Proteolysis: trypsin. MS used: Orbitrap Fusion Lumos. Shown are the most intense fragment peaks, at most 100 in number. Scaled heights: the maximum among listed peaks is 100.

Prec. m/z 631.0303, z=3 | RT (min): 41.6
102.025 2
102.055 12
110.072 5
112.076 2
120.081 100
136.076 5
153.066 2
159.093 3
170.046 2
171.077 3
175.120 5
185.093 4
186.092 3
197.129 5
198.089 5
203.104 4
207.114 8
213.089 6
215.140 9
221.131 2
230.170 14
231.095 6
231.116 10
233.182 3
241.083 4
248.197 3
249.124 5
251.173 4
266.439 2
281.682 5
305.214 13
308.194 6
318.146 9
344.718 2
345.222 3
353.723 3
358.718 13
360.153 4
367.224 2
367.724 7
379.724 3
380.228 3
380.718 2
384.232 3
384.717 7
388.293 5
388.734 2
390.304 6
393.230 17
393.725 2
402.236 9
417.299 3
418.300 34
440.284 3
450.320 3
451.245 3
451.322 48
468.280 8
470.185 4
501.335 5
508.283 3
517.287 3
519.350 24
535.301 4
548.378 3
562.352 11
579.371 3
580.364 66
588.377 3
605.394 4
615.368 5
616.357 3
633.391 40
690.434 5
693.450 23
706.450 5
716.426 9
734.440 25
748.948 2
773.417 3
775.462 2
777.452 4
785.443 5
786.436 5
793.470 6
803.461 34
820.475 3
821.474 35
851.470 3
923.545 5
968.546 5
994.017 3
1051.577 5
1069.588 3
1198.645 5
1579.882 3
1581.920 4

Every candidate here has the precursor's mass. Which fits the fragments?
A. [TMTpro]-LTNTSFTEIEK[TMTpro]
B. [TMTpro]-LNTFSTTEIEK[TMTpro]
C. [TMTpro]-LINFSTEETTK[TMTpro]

A fits best. b and y ions matched to peaks: 12 for A, 9 for B and 2 for C.

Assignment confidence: 99%
Explained peaks: [(120.08, "imm. F"), (580.36, "y2"), (451.32, "y1"), (633.39, "b3"), (821.47, "b5"), (418.30, "b1"), (803.46, "b5-H2O"), (734.44, "b4"), (519.35, "b2"), (693.45, "y3"), (305.21, "whole tag"), (102.06, "imm. E"), (562.35, "y2-H2O"), (231.12, "FT-H2O internal"), (716.43, "b4-H2O"), (390.30, "a1"), (706.45, "a4"), (281.68, "y2-H2O 2+"), (501.34, "b2-H2O"), (1051.58, "b7-H2O"), (923.55, "y5"), (968.55, "b6"), (249.12, "FT internal"), (1198.65, "b8"), (605.39, "a3"), (616.36, "b3-NH3"), (1069.59, "b7"), (221.13, "FT-CO internal")]